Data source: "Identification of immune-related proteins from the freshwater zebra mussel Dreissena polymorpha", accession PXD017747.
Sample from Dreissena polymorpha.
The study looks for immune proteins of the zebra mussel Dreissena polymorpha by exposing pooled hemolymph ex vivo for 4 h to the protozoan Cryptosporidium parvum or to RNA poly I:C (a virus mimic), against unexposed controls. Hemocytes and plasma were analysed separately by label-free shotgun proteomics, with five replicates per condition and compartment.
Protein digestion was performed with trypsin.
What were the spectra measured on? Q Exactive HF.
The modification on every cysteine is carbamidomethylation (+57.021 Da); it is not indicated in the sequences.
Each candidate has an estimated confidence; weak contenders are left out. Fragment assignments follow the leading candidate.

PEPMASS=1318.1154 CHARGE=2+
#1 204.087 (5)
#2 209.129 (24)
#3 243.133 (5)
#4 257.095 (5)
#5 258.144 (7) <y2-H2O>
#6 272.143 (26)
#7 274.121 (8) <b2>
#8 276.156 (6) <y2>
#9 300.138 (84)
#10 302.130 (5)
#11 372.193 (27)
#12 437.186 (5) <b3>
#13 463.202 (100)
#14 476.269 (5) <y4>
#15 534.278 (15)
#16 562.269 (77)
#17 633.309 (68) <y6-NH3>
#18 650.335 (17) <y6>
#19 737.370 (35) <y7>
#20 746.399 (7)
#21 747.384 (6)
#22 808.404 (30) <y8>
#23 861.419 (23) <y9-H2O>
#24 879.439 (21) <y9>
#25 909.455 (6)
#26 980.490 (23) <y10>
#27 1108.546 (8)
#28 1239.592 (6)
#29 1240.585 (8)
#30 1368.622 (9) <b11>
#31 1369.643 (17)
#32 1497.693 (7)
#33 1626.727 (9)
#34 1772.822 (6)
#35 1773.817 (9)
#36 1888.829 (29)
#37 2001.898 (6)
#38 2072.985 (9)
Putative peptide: LCYVALDFEQEMRTAASSSSLEK
Certainty: 0.90
Elemental formula: C112H179N29O40S2
Monoisotopic mass: 2634.2306 Da
Matched intensity: 34%
Backbone bonds with an ion: 10 of 22
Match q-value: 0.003
Taxon: Dreissena polymorpha
Residues whose order the peaks leave open: L1-C2, V4-E11, M12-R13, S20-L21, E22-K23